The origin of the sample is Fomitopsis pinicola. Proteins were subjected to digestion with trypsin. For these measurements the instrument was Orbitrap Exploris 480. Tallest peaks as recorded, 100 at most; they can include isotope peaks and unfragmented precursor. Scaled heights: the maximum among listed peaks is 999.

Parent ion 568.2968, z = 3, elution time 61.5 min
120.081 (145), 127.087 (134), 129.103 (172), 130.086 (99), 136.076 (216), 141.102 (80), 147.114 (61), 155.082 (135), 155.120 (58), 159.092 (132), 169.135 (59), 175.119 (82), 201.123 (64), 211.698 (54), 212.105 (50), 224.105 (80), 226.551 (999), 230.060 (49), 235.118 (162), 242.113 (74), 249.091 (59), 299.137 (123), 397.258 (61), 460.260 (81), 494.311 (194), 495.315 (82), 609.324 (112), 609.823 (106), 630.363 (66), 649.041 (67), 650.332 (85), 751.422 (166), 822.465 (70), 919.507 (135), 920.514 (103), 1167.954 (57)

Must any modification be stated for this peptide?
No, none.

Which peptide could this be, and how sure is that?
{"GPSLMPGGSPAAWPHIK": "near certain"}

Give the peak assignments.
| m/z | ion |
|---|---|
| 494.311 | y(4) |
| 129.103 | y(1)-H2O |
| 751.422 | y(6) |
| 919.507 | y(8) |
| 155.082 | b(2) |
| 127.087 | a(2) |
| 159.092 | imm. W |
| 299.137 | int. PGGS |
| 609.324 | y(12)^2+ |
| 609.823 | y(12)^2+ isotope |
| 920.514 | y(8) isotope |
| 130.086 | y(1)-NH3 |
| 495.315 | y(4) isotope |
| 460.260 | y(8)^2+ |
| 224.105 | b(3)-H2O |
| 242.113 | b(3) |
| 822.465 | y(7) |
| 397.258 | y(3) |
| 147.114 | y(1) |
| 212.105 | int. PGG |

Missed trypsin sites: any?
None.